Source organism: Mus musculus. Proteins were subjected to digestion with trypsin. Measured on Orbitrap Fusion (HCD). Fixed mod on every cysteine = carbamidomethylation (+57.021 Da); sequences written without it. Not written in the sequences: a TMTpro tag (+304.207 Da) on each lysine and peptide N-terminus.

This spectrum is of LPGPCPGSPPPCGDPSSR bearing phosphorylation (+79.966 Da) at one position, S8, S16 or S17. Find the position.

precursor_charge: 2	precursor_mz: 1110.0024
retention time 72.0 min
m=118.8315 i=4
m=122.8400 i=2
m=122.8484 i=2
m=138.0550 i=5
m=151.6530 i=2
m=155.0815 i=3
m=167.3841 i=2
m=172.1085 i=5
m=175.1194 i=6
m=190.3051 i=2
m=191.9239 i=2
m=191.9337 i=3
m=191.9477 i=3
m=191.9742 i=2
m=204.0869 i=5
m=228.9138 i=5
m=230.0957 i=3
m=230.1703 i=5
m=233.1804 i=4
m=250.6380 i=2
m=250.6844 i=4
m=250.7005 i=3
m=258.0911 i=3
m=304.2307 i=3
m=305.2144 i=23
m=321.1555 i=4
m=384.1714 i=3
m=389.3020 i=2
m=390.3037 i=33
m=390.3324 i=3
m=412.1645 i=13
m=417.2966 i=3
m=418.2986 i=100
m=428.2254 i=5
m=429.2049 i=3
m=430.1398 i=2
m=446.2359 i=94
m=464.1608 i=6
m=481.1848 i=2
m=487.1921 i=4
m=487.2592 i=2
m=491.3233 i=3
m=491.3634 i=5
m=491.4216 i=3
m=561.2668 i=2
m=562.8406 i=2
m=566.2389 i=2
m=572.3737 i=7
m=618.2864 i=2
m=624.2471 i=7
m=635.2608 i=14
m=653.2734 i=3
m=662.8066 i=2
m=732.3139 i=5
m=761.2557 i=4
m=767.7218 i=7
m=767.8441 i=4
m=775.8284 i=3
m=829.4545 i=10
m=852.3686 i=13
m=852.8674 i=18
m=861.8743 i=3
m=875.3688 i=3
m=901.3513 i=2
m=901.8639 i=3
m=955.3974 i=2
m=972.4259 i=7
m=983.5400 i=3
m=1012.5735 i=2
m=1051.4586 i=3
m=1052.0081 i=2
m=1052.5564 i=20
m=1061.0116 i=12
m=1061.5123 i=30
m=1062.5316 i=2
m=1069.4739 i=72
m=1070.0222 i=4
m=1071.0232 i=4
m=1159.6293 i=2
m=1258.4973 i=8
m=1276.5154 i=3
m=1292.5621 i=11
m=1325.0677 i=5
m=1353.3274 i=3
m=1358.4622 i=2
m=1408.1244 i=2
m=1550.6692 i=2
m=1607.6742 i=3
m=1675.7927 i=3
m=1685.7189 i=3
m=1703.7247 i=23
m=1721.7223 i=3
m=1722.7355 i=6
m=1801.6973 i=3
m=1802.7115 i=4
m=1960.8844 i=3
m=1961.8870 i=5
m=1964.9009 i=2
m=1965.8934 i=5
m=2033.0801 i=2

y4 at 446.2359, y9 at 972.4259 and y10 at 1069.4739 can be explained by S8 but not by S16. The site that agrees with y4 at 446.2359, y9 at 972.4259 and y10 at 1069.4739 is S8 and not S17. The site is S8: LPGPCPGS[Phospho]PPPCGDPSSR.

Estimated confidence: 0.99
Peak identities: 155.0815: int(PG), 175.1194: y1, 230.0957: int(PC-CO), 258.0911: int(PC), 305.2144: whole tag, 390.3037: a1, 412.1645: int(PGPC), 418.2986: b1, 428.2254: y4-H2O, 429.2049: y4-NH3, 430.1398: int(PCGD), 446.2359: y4, 561.2668: y5, 566.2389: int(PGPCPG), 572.3737: b3, 618.2864: y6, 624.2471: int(PPPCGD), 829.4545: b5, 852.3686: y17-H3PO4++, 852.8674: y17-H3PO4++ 13C, 875.3688: y8, 901.3513: y17++, 955.3974: y9-NH3, 972.4259: y9, 983.5400: b7, 1051.4586: y10-H2O, 1052.5564: b8-H3PO4, 1061.0116: precursor-H3PO4++, 1061.5123: precursor-H3PO4++ 13C, 1069.4739: y10, 1292.5621: y13-H3PO4, 1675.7927: b14-H3PO4, 1703.7247: y17-H3PO4, 1801.6973: y17, 1802.7115: y17 13C